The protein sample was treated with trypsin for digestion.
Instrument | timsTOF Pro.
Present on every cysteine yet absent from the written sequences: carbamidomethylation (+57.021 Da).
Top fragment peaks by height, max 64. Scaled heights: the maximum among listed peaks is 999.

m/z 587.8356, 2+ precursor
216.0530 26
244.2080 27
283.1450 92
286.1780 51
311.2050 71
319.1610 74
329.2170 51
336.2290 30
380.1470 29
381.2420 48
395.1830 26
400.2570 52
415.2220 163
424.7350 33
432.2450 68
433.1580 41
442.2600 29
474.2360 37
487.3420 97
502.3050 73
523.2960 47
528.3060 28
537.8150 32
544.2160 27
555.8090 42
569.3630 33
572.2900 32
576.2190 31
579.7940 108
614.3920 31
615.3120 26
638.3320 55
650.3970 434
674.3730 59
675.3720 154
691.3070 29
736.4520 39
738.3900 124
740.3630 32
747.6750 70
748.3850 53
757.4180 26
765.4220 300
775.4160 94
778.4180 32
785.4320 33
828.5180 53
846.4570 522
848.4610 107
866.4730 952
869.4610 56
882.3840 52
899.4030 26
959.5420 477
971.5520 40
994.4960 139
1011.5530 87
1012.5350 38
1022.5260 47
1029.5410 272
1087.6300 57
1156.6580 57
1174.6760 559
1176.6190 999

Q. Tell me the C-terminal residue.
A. Lysine, symbol K.

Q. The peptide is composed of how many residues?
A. It contains 11 residues.

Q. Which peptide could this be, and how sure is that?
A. SKIATLEIDGK [confident]

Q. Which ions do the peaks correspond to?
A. y3 at 319.16, y4 at 432.25, y6 at 674.37, y7 at 775.42, y8 at 846.46, y9 at 959.54, y10 at 1087.63, b3 at 329.22, b4 at 400.26, b6 at 614.39, b9 at 971.55, y4-NH3 at 415.22, y7-H2O at 757.42, b3-H2O at 311.21, b10-NH3 at 1011.55, prec at 1174.68, internal IAT at 286.18

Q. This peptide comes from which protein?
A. Citrate synthase (SAMN05444388_103357, A0A1M5L6G4), residues 2 to 12; the same sequence is also encoded elsewhere (other genes: 1).

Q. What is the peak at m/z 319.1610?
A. The peak at m/z 319.1610 is the ion y3, which here means the last 3 residues (DGK), charge 1+.

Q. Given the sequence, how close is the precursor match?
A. -3.3 ppm, based on a calculated m/z of 587.8375.